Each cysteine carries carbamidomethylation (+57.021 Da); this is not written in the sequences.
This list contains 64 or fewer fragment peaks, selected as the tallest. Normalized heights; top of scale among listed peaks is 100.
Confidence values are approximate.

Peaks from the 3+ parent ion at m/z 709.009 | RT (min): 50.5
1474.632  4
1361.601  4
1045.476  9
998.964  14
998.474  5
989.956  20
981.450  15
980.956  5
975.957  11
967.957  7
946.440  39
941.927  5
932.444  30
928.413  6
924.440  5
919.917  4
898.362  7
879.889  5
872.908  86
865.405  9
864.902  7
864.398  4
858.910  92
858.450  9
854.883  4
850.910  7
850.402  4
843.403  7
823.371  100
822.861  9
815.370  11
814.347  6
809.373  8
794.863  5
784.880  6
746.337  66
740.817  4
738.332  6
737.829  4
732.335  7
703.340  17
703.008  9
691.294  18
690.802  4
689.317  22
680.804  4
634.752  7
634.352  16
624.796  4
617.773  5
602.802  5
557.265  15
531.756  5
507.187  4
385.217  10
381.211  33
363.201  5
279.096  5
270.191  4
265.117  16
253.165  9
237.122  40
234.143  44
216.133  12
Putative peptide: LRDGDRFW(+15.99)WENPGVFSK - 75%; or something unlisted - 25%
Neutral mass: 2124.005 Da
Peaks accounted for:
1474.632  4 = b(11)-NH3+
1361.601  4 = n/a
1045.476  9 = b(8)-NH3+
998.964  14 = n/a
998.474  5 = n/a
989.956  20 = b(16)++
981.450  15 = b(16)-NH3++
980.956  5 = b(16)-H2O++
975.957  11 = n/a
967.957  7 = n/a
946.440  39 = b(15)++
941.927  5 = n/a
932.444  30 = n/a
928.413  6 = y(15)++
924.440  5 = n/a
919.917  4 = n/a
898.362  7 = n/a
879.889  5 = n/a
872.908  86 = b(14)++
865.405  9 = b(14)-NH3++ iso2
864.902  7 = b(14)-NH3++ iso1
864.398  4 = b(14)-NH3++
858.910  92 = n/a
858.450  9 = n/a
854.883  4 = n/a
850.910  7 = n/a
850.402  4 = n/a
843.403  7 = b(7)-NH3+
823.371  100 = b(13)++
822.861  9 = n/a
815.370  11 = n/a
814.347  6 = n/a
809.373  8 = n/a
794.863  5 = b(12)++
784.880  6 = y(12)++
746.337  66 = b(11)++
740.817  4 = n/a
738.332  6 = b(11)-NH3++ iso1
737.829  4 = b(11)-NH3++
732.335  7 = n/a
703.340  17 = precursor-NH3+++
703.008  9 = precursor-H2O+++
691.294  18 = n/a
690.802  4 = n/a
689.317  22 = b(10)++
680.804  4 = b(10)-NH3++
634.752  7 = n/a
634.352  16 = y(6)+
624.796  4 = b(9)++
617.773  5 = n/a
602.802  5 = n/a
557.265  15 = b(5)+
531.756  5 = b(8)++
507.187  4 = n/a
385.217  10 = b(3)+
381.211  33 = y(3)+
363.201  5 = y(3)-H2O+
279.096  5 = n/a
270.191  4 = b(2)+
265.117  16 = n/a
253.165  9 = b(2)-NH3+
237.122  40 = n/a
234.143  44 = y(2)+
216.133  12 = y(2)-H2O+

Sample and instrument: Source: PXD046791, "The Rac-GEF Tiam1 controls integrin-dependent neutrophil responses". The biological source of the sample is Mus musculus. The study asks how the Rac-GEF Tiam1 controls neutrophil adhesion, migration and effector responses. Proteins binding nucleotide-free GST-Rac1-G15A were pulled down from fMLP-stimulated wild type and Tiam1 knockout mouse neutrophils and identified by mass spectrometry. Protease: trypsin. Instrument: Orbitrap Fusion Lumos, HCD.